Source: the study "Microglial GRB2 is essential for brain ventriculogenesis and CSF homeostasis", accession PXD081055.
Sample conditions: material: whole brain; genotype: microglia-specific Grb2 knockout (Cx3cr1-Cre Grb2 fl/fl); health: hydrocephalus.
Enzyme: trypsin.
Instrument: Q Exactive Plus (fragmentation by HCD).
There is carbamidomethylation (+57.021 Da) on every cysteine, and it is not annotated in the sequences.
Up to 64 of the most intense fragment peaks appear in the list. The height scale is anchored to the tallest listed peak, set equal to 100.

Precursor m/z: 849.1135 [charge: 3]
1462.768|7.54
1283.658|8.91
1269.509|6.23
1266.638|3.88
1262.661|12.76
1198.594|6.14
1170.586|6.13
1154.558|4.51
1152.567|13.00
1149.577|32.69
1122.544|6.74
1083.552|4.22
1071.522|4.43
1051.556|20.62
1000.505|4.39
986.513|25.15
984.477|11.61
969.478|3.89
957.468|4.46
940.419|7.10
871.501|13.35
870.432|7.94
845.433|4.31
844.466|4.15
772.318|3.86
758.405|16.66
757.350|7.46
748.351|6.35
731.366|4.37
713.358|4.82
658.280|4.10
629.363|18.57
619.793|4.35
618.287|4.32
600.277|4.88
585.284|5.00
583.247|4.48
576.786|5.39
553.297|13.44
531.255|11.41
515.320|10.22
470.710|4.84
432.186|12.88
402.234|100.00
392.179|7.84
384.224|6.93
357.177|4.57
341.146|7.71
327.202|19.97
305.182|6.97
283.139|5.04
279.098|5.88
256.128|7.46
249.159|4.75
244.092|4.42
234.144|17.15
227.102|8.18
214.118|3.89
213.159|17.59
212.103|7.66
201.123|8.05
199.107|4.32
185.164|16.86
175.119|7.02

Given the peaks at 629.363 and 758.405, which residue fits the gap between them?
Gap of 129.042 observed, consistent with residue mass 129.043 for glutamate (E).

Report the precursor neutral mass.
2544.319 Da [(m/z − 1.00728) × 3].

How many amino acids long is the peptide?
Peptide length = 23 residues.

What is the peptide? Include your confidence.
LVNPEPGYNVSLLYDLENLPASK
Confidence in the match: secure, 99%

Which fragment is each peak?
185.164 (a2) | 199.107 (internal-PE-CO) | 201.123 (internal-SL) | 212.103 (internal-NP) | 213.159 (b2) | 214.118 (internal-VN) | 227.102 (internal-PE) | 234.144 (y2) | 244.092 (internal-EN) | 249.159 (y5-H2O²⁺) | 256.128 (internal-PAS) | 279.098 (internal-YD) | 305.182 (y3) | 327.202 (b3) | 341.146 (internal-NPE) | 357.177 (internal-LEN) | 384.224 (y4-H2O) | 392.179 (internal-LYD) | 402.234 (y4) | 432.186 (internal-PGYN) | 515.320 (y5) | 531.255 (internal-PGYNV) | 553.297 (b5) | 618.287 (internal-PGYNVS) | 629.363 (y6) | 658.280 (internal-PEPGYN) | 758.405 (y7) | 870.432 (b8) | 969.478 (y9-NH3) | 984.477 (b9) | 986.513 (y9) | 1083.552 (b10) | 1149.577 (y10) | 1152.567 (b11-H2O) | 1170.586 (b11) | 1262.661 (y11) | 1266.638 (b12-NH3) | 1283.658 (b12) | 1462.768 (y13)

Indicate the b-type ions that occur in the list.
b2, b3, b5, b8, b9, b10, b11 and b12.